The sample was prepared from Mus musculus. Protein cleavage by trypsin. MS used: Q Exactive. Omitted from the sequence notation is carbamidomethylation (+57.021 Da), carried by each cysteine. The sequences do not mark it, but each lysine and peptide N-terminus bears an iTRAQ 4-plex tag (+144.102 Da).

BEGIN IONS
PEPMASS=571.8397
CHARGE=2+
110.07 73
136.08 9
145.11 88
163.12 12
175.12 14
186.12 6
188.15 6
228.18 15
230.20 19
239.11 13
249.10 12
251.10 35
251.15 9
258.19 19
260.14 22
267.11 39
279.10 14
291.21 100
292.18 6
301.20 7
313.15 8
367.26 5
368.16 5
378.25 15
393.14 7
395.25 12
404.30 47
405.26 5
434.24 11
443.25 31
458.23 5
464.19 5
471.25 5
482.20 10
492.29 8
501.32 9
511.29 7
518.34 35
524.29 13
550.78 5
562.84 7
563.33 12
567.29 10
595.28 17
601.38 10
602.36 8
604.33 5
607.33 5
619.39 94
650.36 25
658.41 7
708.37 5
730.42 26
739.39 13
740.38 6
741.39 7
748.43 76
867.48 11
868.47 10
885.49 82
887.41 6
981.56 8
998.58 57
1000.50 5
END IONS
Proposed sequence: IHETNLK
Conf.: high
Modified residues: only the fixed ones | Elemental formula: C45[13C]6H87N13[15N]2O14 | Theoretical neutral mass: 1141.6699 Da | Precursor mass error: -4.4 ppm | Species: Mus musculus | Observed mass: 1141.665 Da | Stretches of unproven order: none
Annotated peaks: {"y1": 291.21, "y2": 404.30, "y3": 518.34, "y4": 619.39, "y5": 748.43, "y6": 885.49, "y6²⁺": 443.25, "b1": 258.19, "b2": 395.25, "b3": 524.29, "b5": 739.39, "y3-NH3": 501.32, "y4-H2O": 601.38, "y4-NH3": 602.36, "y5-H2O": 730.42, "y6-H2O": 867.48, "y6-NH3": 868.47, "y6-H2O²⁺": 434.24, "b4-H2O": 607.33, "a1": 230.20, "a2": 367.26, "p-H2O²⁺": 562.84, "p-NH3²⁺": 563.33, "internal HE-CO": 239.11, "internal HE-H2O": 249.10, "internal HE": 267.11, "internal HET": 368.16, "internal HETN": 482.20, "H immonium": 110.07, "tag ion": 145.11}